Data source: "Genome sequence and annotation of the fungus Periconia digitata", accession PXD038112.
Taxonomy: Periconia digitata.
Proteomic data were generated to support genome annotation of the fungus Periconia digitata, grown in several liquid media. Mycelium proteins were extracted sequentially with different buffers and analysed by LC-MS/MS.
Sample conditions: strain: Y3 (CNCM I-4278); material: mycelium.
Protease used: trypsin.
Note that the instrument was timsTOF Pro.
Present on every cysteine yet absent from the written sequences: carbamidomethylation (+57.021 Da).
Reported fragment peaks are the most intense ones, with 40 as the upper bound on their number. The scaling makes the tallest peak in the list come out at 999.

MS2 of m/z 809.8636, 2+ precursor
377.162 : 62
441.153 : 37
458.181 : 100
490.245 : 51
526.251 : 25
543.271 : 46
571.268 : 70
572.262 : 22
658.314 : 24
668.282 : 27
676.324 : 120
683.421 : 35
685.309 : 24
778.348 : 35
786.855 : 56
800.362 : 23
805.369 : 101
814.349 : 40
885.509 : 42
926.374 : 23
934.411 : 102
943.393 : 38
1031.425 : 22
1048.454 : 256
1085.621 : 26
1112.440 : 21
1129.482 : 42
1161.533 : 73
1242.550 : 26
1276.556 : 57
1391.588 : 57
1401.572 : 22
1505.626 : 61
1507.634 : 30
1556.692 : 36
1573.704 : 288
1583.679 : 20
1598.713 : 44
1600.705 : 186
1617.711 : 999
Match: LNDDINEEWIDDK
Probability correct: 99%
Mods: none
Theoretical neutral mass: 1617.7158 Da
Precursor mass error: -2.0 ppm
Explained intensity: 45%
Bond coverage: 10 of 12
Organism: Periconia digitata
Residues whose order the peaks leave open: D11-K13
Matched peaks: 377.16 (y3), 490.25 (y4), 676.32 (y5), 805.37 (y6), 934.41 (y7), 1048.45 (y8), 1161.53 (y9), 1276.56 (y10), 1391.59 (y11), 1505.63 (y12), 458.18 (b4), 571.27 (b5), 685.31 (b6), 814.35 (b7), 943.39 (b8), 1129.48 (b9), 1242.55 (b10), 658.31 (y5-18), 1031.43 (y8-17), 572.26 (y9-18(2+)), 441.15 (b4-17), 668.28 (b6-17), 926.37 (b8-17), 1112.44 (b9-17), 543.27 (a5)